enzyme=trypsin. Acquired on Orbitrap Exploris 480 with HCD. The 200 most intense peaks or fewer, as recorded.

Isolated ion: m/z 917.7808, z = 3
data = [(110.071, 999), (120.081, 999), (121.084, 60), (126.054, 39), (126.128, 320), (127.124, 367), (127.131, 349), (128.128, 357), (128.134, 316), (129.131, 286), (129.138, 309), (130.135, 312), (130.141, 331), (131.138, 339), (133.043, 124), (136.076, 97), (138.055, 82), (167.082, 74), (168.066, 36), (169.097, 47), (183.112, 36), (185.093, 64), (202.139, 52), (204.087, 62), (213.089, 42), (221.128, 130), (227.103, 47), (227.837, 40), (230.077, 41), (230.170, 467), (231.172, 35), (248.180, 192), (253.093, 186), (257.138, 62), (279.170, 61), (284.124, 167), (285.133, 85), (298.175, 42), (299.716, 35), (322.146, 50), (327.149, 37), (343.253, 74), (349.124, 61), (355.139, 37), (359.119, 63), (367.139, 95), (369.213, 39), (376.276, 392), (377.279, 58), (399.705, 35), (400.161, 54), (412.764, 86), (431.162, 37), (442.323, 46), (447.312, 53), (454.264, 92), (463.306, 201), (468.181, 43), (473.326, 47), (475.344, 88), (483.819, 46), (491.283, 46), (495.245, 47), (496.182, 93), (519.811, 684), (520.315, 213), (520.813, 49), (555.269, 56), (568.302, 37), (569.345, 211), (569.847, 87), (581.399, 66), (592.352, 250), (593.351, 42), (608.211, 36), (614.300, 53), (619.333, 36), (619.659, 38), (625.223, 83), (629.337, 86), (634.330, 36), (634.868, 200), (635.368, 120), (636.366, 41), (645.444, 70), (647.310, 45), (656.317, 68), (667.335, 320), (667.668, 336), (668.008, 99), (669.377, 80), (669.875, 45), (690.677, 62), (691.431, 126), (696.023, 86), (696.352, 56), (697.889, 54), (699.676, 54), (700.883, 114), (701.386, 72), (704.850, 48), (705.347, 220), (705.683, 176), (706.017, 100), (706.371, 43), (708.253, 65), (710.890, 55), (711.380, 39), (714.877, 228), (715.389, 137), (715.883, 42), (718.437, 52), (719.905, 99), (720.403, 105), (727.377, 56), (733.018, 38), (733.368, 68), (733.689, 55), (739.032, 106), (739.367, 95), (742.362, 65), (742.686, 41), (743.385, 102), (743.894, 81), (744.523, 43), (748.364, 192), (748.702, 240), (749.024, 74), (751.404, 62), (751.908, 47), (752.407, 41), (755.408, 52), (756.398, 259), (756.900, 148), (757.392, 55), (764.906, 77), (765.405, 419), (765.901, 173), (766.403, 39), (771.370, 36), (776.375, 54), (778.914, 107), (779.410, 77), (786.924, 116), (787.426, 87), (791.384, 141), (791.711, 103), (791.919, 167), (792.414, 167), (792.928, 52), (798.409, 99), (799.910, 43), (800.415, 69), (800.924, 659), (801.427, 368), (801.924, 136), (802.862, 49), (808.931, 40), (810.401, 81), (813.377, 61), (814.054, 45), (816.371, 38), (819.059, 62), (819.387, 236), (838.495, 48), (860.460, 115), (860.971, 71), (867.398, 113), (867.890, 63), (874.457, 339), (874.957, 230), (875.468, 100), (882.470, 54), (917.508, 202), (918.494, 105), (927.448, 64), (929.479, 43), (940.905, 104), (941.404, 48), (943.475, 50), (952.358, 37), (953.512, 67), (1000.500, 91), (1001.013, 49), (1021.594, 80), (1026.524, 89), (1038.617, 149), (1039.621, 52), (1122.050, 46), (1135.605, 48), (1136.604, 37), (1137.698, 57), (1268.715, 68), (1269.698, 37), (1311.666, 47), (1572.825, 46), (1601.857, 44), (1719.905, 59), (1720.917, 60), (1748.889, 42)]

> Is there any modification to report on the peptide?
Yes, it has a TMT 6/10/11-plex tag on the N-terminus and carbamidomethylation on C10.

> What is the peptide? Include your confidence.
(tmt)-LVRPEVDVMC(cam)TAFHDNEETFL
Chance of being right: 99%
Next best: none

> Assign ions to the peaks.
110.07 is imm(H), 120.08 is imm(F), 121.08 is imm(F) M+1, 126.13 is reporter, 127.12 is reporter, 127.13 is reporter, 128.13 is reporter, 128.13 is reporter, 129.13 is reporter, 129.14 is reporter, 130.14 is reporter, 130.14 is reporter, 131.14 is reporter, 133.04 is imm(C(cam)), 227.10 is int PE, 230.08 is int DN, 230.17 is intact tag, 231.17 is intact tag M+1, 253.09 is int HD, 257.14 is int FH-CO, 279.17 is y2, 285.13 is int FH, 299.72 is b3(2+), 343.25 is b1, 359.12 is int DNE, 367.14 is int HDN, 400.16 is int FHD, 412.76 is b5(2+), 442.32 is b2, 496.18 is int HDNE, 519.81 is b7(2+), 520.32 is b7(2+) M+1, 520.81 is b7(2+) M+2, 569.35 is b8(2+), 569.85 is b8(2+) M+1, 581.40 is b3-NH3, 634.87 is b9(2+), 635.37 is b9(2+) M+1, 706.37 is b10-NH3(2+), 714.88 is b10(2+), 756.40 is b11-H2O(2+), 756.90 is b11-H2O(2+) M+1, 765.41 is b11(2+), 765.90 is b11(2+) M+1, 766.40 is b11(2+) M+2, 791.92 is b12-H2O(2+), 792.41 is b12-H2O(2+) M+1, 800.92 is b12(2+), 801.43 is b12(2+) M+1, 801.92 is b12(2+) M+2, 874.46 is b13(2+), 874.96 is b13(2+) M+1, 1000.50 is b15(2+), 1021.59 is b7-NH3, 1038.62 is b7, 1039.62 is b7 M+1, 1122.05 is b17(2+), 1268.72 is b9

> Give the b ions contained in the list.
b1, b2, b3, b5, b7, b8, b9, b10, b11, b12, b13, b15 and b17.

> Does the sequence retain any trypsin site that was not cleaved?
No, none.

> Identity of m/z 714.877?
That peak, m/z 714.877, is b10(2+): the first 10 residues (LVRPEVDVMC), charge 2+.

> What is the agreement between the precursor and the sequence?
The error is -1.5 ppm, given a calculated m/z of 917.7822.